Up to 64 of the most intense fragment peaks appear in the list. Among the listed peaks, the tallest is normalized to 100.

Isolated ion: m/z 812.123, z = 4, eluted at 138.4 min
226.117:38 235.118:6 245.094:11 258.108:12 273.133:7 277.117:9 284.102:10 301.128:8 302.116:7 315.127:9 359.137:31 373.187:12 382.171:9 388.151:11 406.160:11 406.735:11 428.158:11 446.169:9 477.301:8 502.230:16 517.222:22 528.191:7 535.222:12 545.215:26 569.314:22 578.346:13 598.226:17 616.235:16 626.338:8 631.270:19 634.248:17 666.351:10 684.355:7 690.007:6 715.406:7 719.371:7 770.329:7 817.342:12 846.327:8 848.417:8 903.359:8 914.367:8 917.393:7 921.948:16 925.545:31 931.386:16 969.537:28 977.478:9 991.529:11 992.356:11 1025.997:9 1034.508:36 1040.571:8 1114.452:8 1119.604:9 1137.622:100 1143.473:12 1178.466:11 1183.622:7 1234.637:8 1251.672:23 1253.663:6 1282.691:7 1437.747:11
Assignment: STSGPGM[+15.9949]PM[+15.9949]NWPQFEEWNPDLPHTTTKK
Confidence: very likely, 90%
Could also be: none
Molecular formula: C143H209N37O46S2
Calculated mass: 3244.4594 Da
Intensity explained: 73%
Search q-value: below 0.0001
From protein: Protein kinase C and casein kinase substrate in neurons protein 1 (PACSIN1, G7MRS0)
Location: 289-316
Organism: Macaca mulatta
Neutral mass: 3244.463 Da
Peak annotations:
226.117 38 internal PQ
235.118 6 internal PH
245.094 11 internal M[+15.9949]P
258.108 12 b_3-H2O
273.133 7 internal NW-CO
277.117 9 internal FE
284.102 10 unassigned
301.128 8 internal NW
302.116 7 internal PGM[+15.9949]
315.127 9 b_4-H2O
359.137 31 internal PM[+15.9949]N
373.187 12 internal PQF
382.171 9 unassigned
388.151 11 internal FEE-H2O
406.160 11 internal FEE
406.735 11 y_7^2+
428.158 11 unassigned
446.169 9 unassigned
477.301 8 y_4
502.230 16 internal PQFE
517.222 22 unassigned
528.191 7 unassigned
535.222 12 unassigned
545.215 26 internal PM[+15.9949]NW
569.314 22 y_10^2+
578.346 13 y_5
598.226 17 unassigned
616.235 16 b_7-H2O
626.338 8 y_11^2+
631.270 19 internal PQFEE
634.248 17 b_7
666.351 10 internal PHTTTK
684.355 7 unassigned
690.007 6 y_17^3+
715.406 7 y_6
719.371 7 y_12^2+
770.329 7 internal PM[+15.9949]NWPQ
817.342 12 unassigned
846.327 8 unassigned
848.417 8 y_14^2+
903.359 8 unassigned
914.367 8 unassigned
917.393 7 unassigned
921.948 16 y_15^2+
925.545 31 y_8
931.386 16 unassigned
969.537 28 unassigned
977.478 9 y_16-NH3^2+
991.529 11 unassigned
992.356 11 unassigned
1025.997 9 y_17-NH3^2+
1034.508 36 y_17^2+
1040.571 8 y_9
1114.452 8 b_11-CH4SO
1119.604 9 y_10-H2O
1137.622 100 y_10
1143.473 12 unassigned
1178.466 11 b_11
1183.622 7 unassigned
1234.637 8 y_11-NH3
1251.672 23 y_11
1253.663 6 unassigned
1282.691 7 unassigned
1437.747 11 y_12

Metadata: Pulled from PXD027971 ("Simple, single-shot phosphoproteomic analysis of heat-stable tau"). Species listed for the study: Macaca mulatta and Rattus norvegicus. Sample details: material: dorsolateral prefrontal cortex; time: 15.5 years of age; age group: young; extract: heat-stable fraction, total lysate (unenriched). For digestion, trypsin was used. Spectra were acquired on Q Exactive.